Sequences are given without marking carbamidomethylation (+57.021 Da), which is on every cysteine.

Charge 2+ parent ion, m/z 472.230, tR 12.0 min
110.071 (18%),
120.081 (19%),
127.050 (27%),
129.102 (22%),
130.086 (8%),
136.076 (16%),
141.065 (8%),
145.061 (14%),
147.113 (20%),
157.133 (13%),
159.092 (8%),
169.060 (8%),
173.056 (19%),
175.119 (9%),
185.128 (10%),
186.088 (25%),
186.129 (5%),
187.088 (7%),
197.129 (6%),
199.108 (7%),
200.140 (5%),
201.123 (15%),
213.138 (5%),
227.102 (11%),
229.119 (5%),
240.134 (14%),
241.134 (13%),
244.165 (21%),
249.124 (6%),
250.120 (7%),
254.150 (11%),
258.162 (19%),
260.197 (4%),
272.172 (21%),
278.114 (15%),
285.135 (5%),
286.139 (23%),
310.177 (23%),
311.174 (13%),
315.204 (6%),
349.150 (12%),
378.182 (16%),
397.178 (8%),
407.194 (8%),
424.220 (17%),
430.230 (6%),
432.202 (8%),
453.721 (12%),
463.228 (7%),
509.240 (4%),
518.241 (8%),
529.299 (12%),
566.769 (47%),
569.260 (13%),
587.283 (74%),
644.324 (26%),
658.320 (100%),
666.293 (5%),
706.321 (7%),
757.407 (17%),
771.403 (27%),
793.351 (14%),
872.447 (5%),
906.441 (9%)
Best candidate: GDLAYNYK
Est. probability: 99%
Formula: C43H62N10O14 | Cleavages seen: 6 of 7 | Precursor neutral mass: 942.445 Da | Residues the ladder does not order: G1-D2
Labelled peaks:
147.113,y1
310.177,y2
424.220,y3
587.283,y4
658.320,y5
771.403,y6
173.056,b2
286.139,b3
129.102,y1-H2O
130.086,y1-NH3
407.194,y3-NH3
145.061,a2
463.228,precursor-H2O^2
349.150,internal AYN
136.076,imm(Y)
Another precursor seems to contribute: ANIDVDAPK (2+), giving b2 186.088, y2 244.165, y3 315.204, y4 430.230, y5 529.299, y6 644.324, y7 757.407

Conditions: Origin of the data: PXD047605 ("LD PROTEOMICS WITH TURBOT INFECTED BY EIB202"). The sample was sourced from Scophthalmus maximus. The enzyme used for digestion was trypsin. Spectra were recorded on Q Exactive HF using HCD fragmentation.